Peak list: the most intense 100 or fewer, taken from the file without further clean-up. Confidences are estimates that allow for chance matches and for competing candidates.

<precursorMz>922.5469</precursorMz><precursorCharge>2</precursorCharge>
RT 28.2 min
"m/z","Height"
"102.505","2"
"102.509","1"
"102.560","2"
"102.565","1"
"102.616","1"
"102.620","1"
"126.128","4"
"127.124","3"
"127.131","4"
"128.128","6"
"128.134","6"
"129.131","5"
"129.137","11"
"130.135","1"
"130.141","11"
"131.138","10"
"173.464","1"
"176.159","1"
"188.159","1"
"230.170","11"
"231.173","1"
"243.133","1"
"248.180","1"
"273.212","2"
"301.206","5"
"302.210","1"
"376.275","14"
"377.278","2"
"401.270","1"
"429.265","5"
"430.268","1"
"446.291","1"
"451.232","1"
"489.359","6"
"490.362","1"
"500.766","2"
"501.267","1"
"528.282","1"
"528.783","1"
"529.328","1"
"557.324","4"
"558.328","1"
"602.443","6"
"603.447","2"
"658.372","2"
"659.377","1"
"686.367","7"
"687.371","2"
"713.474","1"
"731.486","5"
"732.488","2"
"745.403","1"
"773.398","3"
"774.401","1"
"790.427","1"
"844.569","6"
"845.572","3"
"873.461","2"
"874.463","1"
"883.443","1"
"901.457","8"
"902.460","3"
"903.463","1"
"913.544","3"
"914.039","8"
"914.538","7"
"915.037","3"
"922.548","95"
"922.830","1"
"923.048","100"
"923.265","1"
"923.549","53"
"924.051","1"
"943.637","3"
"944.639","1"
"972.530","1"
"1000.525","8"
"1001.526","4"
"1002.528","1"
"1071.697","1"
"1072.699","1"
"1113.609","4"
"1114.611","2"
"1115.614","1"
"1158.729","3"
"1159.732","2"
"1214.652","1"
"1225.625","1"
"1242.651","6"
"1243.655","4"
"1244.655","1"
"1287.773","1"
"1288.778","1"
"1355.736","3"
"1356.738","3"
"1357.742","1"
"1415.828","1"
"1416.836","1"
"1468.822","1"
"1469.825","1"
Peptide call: [TMT6plex]-AQQESQVLELIK[TMT6plex], almost certain
PTMs: a TMT 6/10/11-plex tag on the N-terminus and a TMT 6/10/11-plex tag on K12 | Calculated monoisotopic mass: 1843.0821 Da | Share of listed intensity explained: 96% | Bond coverage: 11 of 11 | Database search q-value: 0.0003 | Protein: Formyltetrahydrofolate deformylase-like protein (CTHT_0010500, G0S0M1) | Protein positions: 150-161 | Protein's organism: Chaetomium thermophilum | Measured neutral mass: 1843.079 Da
Marked peaks: reporter ion 126.128, reporter ion 127.124, reporter ion 127.131, reporter ion 128.128, reporter ion 128.134, reporter ion 129.131, reporter ion 129.137, reporter ion 130.135, reporter ion 130.141, reporter ion 131.138, intact tag 230.170, intact tag isotope 231.173, int. LE 243.133, a1 273.212, b1 301.206, b1 isotope 302.210, y1 376.275, y1 isotope 377.278, a2 401.270, b2 429.265, b2 isotope 430.268, y2 489.359, y2 isotope 490.362, a3 529.328, b3 557.324, b3 isotope 558.328, y3 602.443, y3 isotope 603.447, a4 658.372, a4 isotope 659.377, b4 686.367, b4 isotope 687.371, y4-H2O 713.474, y4 731.486, y4 isotope 732.488, a5 745.403, b5 773.398, b5 isotope 774.401, y5 844.569, y5 isotope 845.572, a6 873.461, a6 isotope 874.463, b6-H2O 883.443, b6 901.457, b6 isotope 902.460, b6 2nd isotope 903.463, parent-H2O++ 913.544, parent-NH3++ 914.039, parent-NH3++ isotope 914.538, parent-NH3++ 2nd isotope 915.037, parent++ 922.548, parent++ isotope 923.048, parent++ 2nd isotope 923.549, parent++ 3rd isotope 924.051, y6 943.637, y6 isotope 944.639, a7 972.530, b7 1000.525, b7 isotope 1001.526, b7 2nd isotope 1002.528, y7 1071.697, y7 isotope 1072.699, b8 1113.609, b8 isotope 1114.611, b8 2nd isotope 1115.614, y8 1158.729, y8 isotope 1159.732, a9 1214.652, b9-NH3 1225.625, b9 1242.651, b9 isotope 1243.655, b9 2nd isotope 1244.655, y9 1287.773, y9 isotope 1288.778, b10 1355.736, b10 isotope 1356.738, b10 2nd isotope 1357.742, y10 1415.828, y10 isotope 1416.836, b11 1468.822, b11 isotope 1469.825

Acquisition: Source organism: Thermochaetoides thermophila. Sample details: strain: CGMCC 3.17990; material: mycelium; medium: CCM medium; time: 3 days growth; temperature: 30, 50 and 55 °C mixed in one TMT set; fraction: 18. Cleavage enzyme: trypsin. Instrument: Q Exactive Plus; fragmentation: HCD.